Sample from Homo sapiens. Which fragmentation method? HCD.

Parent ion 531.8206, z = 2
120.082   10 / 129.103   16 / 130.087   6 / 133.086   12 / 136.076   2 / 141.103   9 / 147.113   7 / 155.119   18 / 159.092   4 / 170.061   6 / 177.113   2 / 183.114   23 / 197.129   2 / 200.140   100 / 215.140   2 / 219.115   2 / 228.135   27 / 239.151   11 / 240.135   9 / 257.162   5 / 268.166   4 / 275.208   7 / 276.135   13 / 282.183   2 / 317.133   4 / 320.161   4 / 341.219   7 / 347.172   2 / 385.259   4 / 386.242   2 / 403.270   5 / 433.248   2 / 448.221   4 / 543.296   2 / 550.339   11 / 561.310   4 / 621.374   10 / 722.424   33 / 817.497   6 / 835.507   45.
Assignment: NILTAFQKK (very high)
Modifications: none
Mass error: +3.1 ppm
Intensity explained: 75%
Order taken from the database: N1-I2
Marked peaks: 200.140 [a2], 835.507 [y7], 722.424 [y6], 228.135 [b2], 129.103 [y1-18], 276.135 [internal FQ], 550.339 [y4], 120.082 [imm F], 621.374 [y5], 275.208 [y2], 341.219 [b3], 147.113 [y1], 817.497 [y7-18], 130.087 [y1-17], 257.162 [internal QK], 403.270 [y3], 448.221 [internal TAFQ], 320.161 [internal TAF], 385.259 [y3-18], 215.140 [internal LT], 347.172 [internal AFQ], 197.129 [internal LT-18], 386.242 [y3-17], 433.248 [internal LTAF], 219.115 [internal AF]